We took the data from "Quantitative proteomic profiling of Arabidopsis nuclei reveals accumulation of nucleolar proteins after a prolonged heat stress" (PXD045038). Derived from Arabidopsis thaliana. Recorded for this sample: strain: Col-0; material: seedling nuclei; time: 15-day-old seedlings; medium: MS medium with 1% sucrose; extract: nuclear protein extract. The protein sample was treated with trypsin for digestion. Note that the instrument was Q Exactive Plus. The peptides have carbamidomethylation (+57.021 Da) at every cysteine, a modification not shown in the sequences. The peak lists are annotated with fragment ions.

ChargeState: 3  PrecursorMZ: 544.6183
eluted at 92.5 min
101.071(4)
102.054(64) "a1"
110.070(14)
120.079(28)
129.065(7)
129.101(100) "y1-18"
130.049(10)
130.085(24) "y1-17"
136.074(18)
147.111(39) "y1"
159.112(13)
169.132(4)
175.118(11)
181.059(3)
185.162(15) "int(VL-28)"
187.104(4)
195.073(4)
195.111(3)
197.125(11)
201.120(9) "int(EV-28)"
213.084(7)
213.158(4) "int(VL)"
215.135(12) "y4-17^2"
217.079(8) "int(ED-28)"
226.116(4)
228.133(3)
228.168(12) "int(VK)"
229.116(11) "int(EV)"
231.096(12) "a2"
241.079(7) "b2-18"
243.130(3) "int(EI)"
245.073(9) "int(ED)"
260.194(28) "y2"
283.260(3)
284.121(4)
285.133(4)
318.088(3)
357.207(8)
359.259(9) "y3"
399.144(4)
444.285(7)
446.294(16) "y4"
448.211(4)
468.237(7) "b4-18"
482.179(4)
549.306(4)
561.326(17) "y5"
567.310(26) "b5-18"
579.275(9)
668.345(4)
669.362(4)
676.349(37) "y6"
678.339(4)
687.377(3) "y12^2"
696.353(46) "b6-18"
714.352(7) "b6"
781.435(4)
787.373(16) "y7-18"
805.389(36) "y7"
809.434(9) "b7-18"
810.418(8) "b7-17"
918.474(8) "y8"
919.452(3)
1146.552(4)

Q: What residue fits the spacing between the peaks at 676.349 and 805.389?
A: The observed gap, 129.040, agrees with the residue mass of glutamate (E), 129.043.

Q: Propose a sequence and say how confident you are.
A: EEVKVEIEDDSVLK, confident, 99%

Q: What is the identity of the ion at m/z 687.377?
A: m/z 687.377, ion y12^2, the last 12 residues (VKVEIEDDSVLK), charge 2+.

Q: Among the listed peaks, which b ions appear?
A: b6.

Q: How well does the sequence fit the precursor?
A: The computed m/z is 544.6173; the error is therefore +1.8 ppm.

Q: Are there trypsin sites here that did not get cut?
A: The chain stayed uncut after K4, which makes 1.